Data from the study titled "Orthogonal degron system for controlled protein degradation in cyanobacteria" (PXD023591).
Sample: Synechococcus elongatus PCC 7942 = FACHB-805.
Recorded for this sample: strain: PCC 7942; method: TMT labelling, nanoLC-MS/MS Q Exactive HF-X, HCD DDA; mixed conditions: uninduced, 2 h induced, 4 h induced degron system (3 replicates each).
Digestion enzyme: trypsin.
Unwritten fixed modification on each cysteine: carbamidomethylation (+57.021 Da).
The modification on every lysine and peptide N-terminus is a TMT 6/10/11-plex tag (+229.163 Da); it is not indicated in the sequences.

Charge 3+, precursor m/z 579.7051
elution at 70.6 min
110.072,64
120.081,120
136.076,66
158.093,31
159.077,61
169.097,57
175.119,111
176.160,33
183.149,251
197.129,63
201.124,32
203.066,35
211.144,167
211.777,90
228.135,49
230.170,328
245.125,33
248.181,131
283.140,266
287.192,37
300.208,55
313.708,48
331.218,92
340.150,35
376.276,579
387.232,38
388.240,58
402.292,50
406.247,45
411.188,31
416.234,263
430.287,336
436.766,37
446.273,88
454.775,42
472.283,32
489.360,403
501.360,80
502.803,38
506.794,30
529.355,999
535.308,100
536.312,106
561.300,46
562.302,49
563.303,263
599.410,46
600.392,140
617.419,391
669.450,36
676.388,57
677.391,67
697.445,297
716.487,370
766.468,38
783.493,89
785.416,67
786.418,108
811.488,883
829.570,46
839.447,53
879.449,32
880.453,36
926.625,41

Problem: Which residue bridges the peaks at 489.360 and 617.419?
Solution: Peak-to-peak difference 128.059; matches glutamine (Q), residue mass 128.059.

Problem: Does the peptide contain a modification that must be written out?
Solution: No reportable modification.

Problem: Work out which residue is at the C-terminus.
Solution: The residue is lysine (K).

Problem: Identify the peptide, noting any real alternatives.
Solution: TVVPANPLVQLK 99%

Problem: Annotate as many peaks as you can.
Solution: [(376.276, "y1"), (489.360, "y2"), (617.419, "y3"), (716.487, "y4"), (829.570, "y5"), (926.625, "y6"), (331.218, "b1"), (430.287, "b2"), (529.355, "b3"), (697.445, "b5"), (811.488, "b6"), (599.410, "y3-H2O"), (600.392, "y3-NH3"), (402.292, "a2"), (501.360, "a3"), (669.450, "a5"), (783.493, "a6"), (169.097, "PA internal"), (183.149, "PL-CO internal"), (197.129, "VP internal"), (211.144, "PL internal"), (228.135, "VQ internal"), (283.140, "PAN internal"), (230.170, "intact tag")]

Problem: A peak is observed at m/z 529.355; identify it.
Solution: The ion b3 accounts for m/z 529.355: the first 3 residues (TVV), charge 1+.

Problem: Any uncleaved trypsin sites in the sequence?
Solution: No.

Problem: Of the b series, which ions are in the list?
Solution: b1, b2, b3, b5 and b6.